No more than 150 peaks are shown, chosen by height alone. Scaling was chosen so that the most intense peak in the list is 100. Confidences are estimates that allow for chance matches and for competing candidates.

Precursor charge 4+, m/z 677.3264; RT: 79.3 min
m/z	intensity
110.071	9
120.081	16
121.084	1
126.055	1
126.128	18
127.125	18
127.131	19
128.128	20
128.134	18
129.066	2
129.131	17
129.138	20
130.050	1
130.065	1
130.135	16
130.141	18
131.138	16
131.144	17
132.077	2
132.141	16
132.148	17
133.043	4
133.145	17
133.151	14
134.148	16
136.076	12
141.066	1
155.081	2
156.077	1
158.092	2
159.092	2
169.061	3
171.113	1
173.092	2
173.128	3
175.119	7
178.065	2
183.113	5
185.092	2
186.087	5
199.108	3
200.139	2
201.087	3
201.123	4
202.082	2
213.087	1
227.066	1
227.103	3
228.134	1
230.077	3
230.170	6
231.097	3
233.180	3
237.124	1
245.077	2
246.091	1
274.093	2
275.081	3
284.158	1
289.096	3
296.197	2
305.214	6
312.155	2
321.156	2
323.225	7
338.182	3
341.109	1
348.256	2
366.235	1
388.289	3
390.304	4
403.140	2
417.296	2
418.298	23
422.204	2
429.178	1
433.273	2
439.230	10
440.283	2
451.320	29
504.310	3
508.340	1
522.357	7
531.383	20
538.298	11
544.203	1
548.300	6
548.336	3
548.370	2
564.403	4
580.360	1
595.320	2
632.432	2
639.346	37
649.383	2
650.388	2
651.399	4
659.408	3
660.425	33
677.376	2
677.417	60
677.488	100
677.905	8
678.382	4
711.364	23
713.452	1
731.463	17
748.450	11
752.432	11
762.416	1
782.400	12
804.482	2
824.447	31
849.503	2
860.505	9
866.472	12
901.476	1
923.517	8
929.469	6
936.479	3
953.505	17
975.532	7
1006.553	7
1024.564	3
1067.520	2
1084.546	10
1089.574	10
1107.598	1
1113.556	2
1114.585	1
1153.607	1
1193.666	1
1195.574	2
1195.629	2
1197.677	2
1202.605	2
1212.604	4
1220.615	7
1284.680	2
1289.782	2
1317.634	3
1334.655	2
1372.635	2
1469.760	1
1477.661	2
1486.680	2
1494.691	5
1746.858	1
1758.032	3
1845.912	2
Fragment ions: 175.119: y1 +R; 338.182: y2 +Y; 439.230: y3 +T; 538.298: y4 +V; 639.346: y5 +T; 752.432: y6 +I; 866.472: y7 +N; 953.505: y8 +S; 1084.546: y9 +M; 1212.604: y10 +Q; 1372.635: y11 +C[Carbamidomethyl]; 1486.680: y12 +N; 418.298: b1 +[TMTpro]-L; 531.383: b2 +I; 660.425: b3 +E; 731.463: b4 +A; 860.505: b5 +E; 975.532: b6 +D; 1089.574: b7 +N; 1220.615: b8 +M; 1334.655: b9 +N; 1494.691: b10 +C[Carbamidomethyl]; 158.092: y1-NH3; 321.156: y2-NH3; 422.204: y3-NH3; 936.479: y8-NH3; 1067.520: y9-NH3; 1195.574: y10-NH3; 713.452: b4-H2O; 1202.605: b8-H2O; 1317.634: b9-NH3; 1477.661: b10-NH3; 390.304: a1; 632.432: a3; 173.092: internal-EA-CO; 173.128: internal-TV-CO; 183.113: internal-TV-H2O; 200.139: internal-NI-CO; 201.087: internal-EA; 201.123: internal-TV; 202.082: internal-SN; 227.066: internal-ED-H2O; 228.134: internal-NI; 230.077: internal-DN; 245.077: internal-ED; 246.091: internal-NM; 275.081: internal-NC[Carbamidomethyl]; 289.096: internal-C[Carbamidomethyl]Q; 403.140: internal-NC[Carbamidomethyl]Q; 133.043: imm(C(cam)); 136.076: imm(Y); 305.214: tag ion; 126.128: reporter; 127.125: reporter; 127.131: reporter; 128.128: reporter; 128.134: reporter; 129.131: reporter; 129.138: reporter; 130.135: reporter; 130.141: reporter; 131.138: reporter; 131.144: reporter; 132.141: reporter; 132.148: reporter; 133.145: reporter; 133.151: reporter; 134.148: reporter
ID: [TMTpro]-LIEAEDNMNC[Carbamidomethyl]QMSNITVTYR
Confidence in the match: almost certain, 99%
Monoisotopic mass: 2705.2784 Da; Precursor error: -0.7 ppm; Explained intensity: 57%; Cleavages seen: 19 of 19; Measured neutral mass: 2705.276 Da; Residues the ladder does not order: none

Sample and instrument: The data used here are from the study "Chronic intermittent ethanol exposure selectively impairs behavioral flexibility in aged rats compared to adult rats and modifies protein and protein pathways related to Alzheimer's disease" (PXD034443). Biological source: Rattus norvegicus. The sample: material: hippocampus; time: young adult (8 weeks old at start); tmt mix: ethanol gavage and water gavage rats; fraction: 20. Digestion protease: trypsin. Instrument used: Q Exactive HF.